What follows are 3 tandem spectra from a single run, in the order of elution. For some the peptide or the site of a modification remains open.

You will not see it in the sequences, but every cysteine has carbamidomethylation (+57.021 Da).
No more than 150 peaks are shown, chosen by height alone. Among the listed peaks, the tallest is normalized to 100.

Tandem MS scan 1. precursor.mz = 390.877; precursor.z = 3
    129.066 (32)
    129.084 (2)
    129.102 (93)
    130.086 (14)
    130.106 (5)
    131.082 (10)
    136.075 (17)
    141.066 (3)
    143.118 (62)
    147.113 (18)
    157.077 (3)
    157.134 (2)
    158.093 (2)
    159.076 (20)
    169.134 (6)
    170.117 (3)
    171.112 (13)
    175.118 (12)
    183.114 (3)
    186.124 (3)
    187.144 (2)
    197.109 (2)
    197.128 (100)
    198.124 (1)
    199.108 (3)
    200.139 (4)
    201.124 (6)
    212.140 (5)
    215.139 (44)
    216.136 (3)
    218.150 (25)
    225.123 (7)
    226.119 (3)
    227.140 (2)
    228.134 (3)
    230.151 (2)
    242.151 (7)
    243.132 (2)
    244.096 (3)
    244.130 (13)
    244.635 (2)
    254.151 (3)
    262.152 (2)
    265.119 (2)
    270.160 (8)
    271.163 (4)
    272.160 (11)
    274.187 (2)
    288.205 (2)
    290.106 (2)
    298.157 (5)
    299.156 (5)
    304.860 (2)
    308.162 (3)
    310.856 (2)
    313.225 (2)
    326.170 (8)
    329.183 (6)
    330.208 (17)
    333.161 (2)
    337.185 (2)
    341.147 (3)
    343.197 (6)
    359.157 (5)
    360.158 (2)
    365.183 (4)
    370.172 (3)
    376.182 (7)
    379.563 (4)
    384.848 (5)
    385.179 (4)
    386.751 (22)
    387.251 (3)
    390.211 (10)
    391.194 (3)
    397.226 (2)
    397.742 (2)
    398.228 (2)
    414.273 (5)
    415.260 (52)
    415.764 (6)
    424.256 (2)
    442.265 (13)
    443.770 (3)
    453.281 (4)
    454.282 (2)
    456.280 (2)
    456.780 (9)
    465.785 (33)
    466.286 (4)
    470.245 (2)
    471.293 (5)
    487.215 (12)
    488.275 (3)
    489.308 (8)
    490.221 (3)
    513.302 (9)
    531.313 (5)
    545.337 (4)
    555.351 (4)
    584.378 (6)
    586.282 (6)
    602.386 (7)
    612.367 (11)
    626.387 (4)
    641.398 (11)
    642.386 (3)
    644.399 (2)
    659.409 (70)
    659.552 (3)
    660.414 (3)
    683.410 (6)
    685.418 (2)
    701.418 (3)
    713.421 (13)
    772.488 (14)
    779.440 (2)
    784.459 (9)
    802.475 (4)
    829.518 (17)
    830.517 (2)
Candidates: unidentified
Precursor neutral mass: 1169.609 Da

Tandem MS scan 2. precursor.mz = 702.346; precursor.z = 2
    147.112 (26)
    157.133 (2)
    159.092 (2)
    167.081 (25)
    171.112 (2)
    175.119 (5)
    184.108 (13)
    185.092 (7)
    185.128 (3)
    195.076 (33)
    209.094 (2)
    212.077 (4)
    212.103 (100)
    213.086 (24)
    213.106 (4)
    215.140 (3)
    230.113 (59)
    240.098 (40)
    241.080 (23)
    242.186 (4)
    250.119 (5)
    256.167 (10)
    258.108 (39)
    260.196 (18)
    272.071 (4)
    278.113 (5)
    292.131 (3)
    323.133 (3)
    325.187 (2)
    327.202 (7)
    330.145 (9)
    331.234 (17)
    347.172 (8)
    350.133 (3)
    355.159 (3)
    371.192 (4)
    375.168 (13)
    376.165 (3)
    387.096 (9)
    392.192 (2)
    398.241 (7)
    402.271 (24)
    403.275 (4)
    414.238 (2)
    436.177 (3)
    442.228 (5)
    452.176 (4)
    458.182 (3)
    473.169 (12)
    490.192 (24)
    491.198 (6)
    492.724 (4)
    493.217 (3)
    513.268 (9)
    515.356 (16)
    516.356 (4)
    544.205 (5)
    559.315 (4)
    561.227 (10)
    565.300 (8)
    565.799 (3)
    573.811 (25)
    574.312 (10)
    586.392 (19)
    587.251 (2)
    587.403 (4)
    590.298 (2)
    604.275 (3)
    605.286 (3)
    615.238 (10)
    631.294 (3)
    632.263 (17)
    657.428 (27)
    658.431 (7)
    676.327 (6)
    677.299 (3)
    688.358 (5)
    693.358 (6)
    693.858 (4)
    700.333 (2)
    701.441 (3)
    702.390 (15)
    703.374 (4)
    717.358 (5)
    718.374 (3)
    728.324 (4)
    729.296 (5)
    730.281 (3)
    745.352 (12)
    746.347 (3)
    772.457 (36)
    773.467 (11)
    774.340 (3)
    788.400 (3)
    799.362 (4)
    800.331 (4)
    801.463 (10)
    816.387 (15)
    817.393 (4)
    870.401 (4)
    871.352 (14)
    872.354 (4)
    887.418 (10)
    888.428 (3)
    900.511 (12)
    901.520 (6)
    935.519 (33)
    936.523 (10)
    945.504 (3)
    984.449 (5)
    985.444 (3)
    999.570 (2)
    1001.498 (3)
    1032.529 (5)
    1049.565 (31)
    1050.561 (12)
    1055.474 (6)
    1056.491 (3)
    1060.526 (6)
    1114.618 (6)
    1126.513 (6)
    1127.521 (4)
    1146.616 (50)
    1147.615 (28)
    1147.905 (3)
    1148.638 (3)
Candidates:
1. ECDVVIEAIAER 50%
Precursor neutral mass: 1402.677 Da
Identified fragments:
y1	175.119
y5	559.315
y6	688.358
y8	900.511
y9	999.570
y10	1114.618
b2-H2O	272.071
b3-H2O	387.096
y8 M+1	901.520
Probable co-eluting peptide: QEPNYDAALAALK, charge 2, m/z 702.36; its peaks: y1 147.112, b2 258.108, y2 260.196, y3 331.234, b3 355.159, y4 402.271, y5 515.356, y6 586.392, b5 632.263, y7 657.428, y8 772.457, y9 935.519, y11 1146.616

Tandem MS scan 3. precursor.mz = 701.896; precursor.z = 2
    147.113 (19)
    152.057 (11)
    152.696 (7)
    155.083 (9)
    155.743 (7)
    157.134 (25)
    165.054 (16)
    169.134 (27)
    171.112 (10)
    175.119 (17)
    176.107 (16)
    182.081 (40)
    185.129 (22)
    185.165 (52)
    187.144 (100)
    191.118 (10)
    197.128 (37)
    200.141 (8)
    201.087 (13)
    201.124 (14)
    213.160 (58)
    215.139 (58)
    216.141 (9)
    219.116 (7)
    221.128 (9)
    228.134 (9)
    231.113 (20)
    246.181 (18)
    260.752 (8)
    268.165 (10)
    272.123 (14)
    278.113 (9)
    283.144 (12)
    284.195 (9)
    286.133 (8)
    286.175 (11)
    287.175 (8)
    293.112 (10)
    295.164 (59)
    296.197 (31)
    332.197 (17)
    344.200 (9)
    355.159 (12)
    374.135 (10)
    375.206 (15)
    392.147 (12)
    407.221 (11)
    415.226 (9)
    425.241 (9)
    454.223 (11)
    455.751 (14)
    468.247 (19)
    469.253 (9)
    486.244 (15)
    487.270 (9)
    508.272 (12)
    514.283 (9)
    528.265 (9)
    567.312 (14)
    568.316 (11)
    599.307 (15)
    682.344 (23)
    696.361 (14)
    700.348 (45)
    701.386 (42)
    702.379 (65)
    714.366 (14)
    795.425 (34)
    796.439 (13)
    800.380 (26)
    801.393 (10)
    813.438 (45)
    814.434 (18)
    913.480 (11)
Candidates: no reliable match
Precursor neutral mass: 1401.777 Da

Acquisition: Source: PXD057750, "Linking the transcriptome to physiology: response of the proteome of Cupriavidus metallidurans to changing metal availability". The sample was sourced from Cupriavidus metallidurans CH34. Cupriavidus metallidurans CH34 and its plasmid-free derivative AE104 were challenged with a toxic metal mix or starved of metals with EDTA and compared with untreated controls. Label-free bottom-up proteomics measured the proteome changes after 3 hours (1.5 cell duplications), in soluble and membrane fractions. Recorded for this sample: medium: Tris-buffered mineral salt medium with sodium gluconate. The protease here was trypsin. Acquisition details: instrument Orbitrap Exploris 480, fragmentation HCD.